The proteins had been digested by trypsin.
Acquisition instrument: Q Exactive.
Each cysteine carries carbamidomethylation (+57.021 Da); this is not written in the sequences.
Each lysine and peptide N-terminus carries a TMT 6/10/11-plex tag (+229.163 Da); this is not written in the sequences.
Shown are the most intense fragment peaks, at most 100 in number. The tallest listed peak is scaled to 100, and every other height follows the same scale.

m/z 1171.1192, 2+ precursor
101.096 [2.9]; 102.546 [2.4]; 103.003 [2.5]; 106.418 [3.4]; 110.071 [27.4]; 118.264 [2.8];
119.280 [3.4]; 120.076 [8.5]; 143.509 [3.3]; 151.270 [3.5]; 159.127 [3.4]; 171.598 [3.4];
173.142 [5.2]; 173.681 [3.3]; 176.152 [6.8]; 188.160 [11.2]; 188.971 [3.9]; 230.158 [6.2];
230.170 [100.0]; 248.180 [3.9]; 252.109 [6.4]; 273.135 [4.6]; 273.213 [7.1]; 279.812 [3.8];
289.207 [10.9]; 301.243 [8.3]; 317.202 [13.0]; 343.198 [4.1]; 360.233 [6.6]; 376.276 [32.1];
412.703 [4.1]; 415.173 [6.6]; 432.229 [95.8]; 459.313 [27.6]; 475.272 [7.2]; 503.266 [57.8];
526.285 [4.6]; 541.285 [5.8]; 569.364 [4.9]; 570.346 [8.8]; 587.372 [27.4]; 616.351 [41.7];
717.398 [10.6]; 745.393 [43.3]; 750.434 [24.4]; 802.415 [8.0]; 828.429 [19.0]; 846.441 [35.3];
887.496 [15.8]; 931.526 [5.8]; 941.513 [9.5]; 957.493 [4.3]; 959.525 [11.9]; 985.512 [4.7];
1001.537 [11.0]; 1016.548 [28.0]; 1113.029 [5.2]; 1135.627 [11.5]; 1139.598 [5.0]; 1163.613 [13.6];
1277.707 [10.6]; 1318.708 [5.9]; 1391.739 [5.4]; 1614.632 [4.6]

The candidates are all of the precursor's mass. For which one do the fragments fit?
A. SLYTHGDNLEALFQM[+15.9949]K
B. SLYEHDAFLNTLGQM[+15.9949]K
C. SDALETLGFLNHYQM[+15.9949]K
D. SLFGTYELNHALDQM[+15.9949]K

C
Matched b and y ions: 2 for A, 2 for B, 10 for C and 3 for D.

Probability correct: 99%
Peaks accounted for:
110.071 → imm(H)
230.170 → whole tag
252.109 → int. NH
289.207 → a1
317.202 → b1
376.276 → y1
415.173 → int. NHY
432.229 → b2
459.313 → y2-CH4SO
475.272 → a3
503.266 → b3
587.372 → y3-CH4SO
616.351 → b4
717.398 → a5
745.393 → b5
750.434 → y4-CH4SO
828.429 → b6-H2O
846.441 → b6
887.496 → y5-CH4SO
931.526 → a7
941.513 → b7-H2O
959.525 → b7
1001.537 → y6-CH4SO
1016.548 → b8
1135.627 → a9
1163.613 → b9
1318.708 → y9-CH4SO